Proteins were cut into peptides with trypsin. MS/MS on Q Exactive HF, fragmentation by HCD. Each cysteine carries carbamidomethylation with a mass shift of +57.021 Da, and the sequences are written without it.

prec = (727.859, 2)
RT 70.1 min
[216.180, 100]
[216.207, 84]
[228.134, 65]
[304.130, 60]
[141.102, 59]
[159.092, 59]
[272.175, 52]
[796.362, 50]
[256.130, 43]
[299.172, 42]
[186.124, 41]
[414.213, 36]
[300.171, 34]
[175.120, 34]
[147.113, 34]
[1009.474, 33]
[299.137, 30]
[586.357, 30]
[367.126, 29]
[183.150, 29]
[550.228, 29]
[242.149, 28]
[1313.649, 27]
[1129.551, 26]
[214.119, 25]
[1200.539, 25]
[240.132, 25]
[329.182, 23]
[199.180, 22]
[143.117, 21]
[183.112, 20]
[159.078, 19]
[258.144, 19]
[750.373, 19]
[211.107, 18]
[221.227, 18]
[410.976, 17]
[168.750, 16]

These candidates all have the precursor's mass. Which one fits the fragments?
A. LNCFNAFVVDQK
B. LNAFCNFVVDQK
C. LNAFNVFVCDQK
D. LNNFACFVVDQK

It's C: LNAFNVFVCDQK. A count of matched b and y ions gives 2 for A, 4 for B, 6 for C and 2 for D.

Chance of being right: 99%
Labelled peaks: 147.11 [y1 +K], 550.23 [y4 +CDQ], 796.36 [y6 +FV], 1009.47 [y8 +NV], 228.13 [b2 +LN], 299.17 [b3 +A], 258.14 [y2-NH3], 211.11 [b2-NH3]